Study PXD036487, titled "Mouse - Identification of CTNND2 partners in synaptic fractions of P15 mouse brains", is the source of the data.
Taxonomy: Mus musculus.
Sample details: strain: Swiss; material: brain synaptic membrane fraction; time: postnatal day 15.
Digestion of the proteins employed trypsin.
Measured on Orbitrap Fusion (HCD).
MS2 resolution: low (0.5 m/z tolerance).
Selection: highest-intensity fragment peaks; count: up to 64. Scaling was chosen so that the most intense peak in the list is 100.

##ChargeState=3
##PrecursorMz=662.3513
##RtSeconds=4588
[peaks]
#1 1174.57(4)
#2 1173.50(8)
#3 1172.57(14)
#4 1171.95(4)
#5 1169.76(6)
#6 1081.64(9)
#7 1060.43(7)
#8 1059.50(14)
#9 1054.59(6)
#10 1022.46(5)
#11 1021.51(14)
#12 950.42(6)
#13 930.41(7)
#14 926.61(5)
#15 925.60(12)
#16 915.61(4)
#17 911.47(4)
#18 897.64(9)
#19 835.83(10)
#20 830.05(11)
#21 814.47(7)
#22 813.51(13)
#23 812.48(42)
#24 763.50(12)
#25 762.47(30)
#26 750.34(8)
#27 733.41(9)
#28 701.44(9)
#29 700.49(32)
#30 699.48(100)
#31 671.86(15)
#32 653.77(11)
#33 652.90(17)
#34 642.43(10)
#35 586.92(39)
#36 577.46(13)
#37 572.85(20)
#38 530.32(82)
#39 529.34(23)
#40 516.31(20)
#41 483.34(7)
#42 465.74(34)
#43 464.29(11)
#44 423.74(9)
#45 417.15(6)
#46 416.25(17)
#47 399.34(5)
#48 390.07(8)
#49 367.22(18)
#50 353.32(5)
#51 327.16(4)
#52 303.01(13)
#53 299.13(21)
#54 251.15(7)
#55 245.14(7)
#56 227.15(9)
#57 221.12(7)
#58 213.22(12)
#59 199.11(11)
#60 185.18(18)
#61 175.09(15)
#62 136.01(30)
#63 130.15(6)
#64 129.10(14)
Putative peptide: YYHLTHDELIGLLLQR at M+1 (90%)
Molecular formula: C92H142N24O25; Calculated mass: 1983.0578 Da; Share of listed intensity explained: 59%; Backbone bonds with an ion: 11 of 15; Protein: Rab11 family-interacting protein 5 (Rab11fip5, Q8R361); Protein positions: 589-604; Neutral mass: 1984.032 Da (M+1 peak)
Ions assigned: 175.09 [y1] | 416.25 [y3] | 529.34 [y4] | 642.43 [y5] | 699.48 [y6] | 812.48 [y7] | 925.60 [y8] | 1054.59 [y9] | 1169.76 [y10] | 911.47 [y15²⁺] | 327.16 [b2] | 930.41 [b7] | 465.74 [b7²⁺] | 1059.50 [b8] | 530.32 [b8²⁺] | 1172.57 [b9] | 586.92 [b9²⁺] | 671.86 [b11²⁺] | 299.13 [a2] | 136.01 [immonium Y] | 417.15 [y3+i] | 700.49 [y6+i] | 813.51 [y7+i] | 926.61 [y8+i] | 1060.43 [b8+i] | 1173.50 [b9+i]